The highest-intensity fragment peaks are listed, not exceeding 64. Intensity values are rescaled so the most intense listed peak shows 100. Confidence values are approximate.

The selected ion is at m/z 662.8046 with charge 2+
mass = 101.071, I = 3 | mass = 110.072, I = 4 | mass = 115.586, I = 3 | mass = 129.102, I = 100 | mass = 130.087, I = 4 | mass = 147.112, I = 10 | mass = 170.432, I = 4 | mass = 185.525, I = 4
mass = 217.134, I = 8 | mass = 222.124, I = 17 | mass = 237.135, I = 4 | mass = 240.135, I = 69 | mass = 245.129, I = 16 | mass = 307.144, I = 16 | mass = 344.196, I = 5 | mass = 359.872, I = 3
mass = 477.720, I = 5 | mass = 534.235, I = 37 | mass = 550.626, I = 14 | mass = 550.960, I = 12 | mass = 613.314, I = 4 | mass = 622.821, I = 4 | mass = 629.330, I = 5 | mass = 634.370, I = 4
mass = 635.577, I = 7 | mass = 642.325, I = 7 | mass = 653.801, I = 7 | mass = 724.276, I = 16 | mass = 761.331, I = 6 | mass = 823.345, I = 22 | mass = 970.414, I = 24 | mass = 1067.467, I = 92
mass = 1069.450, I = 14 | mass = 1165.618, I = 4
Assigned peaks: {"y1 +K": 147.112, "y2 +C(cam)": 307.144, "y5 +C(cam)QE": 724.276, "y6 +V": 823.345, "y7 +F": 970.414, "y8 +P": 1067.467, "y8++": 534.235, "y1-H2O": 129.102, "y1-NH3": 130.087, "b2-H2O": 240.135, "prec-H2O++": 653.801, "internal PF-CO": 217.134, "internal PF": 245.129, "internal PFV": 344.196, "internal PFVC(cam)QE": 761.331, "Q immonium": 101.071}
Best hit: EKPFVC(cam)QEC(cam)K
Match probability: 99%
Lower-ranked matches: none close
Chemical formula: C56H89N15O18S2 | Matched intensity: 79% | From protein: Zinc finger protein 337 (ZNF337, Q9Y3M9) | Protein's organism: Homo sapiens

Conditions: The material is from Homo sapiens. Sample details: strain: U2OS; treatment: untreated; time: 0 h; extract: His10-SUMO-2 conjugate purification (denaturing). The proteins underwent trypsin digestion. MS/MS fragmentation: HCD.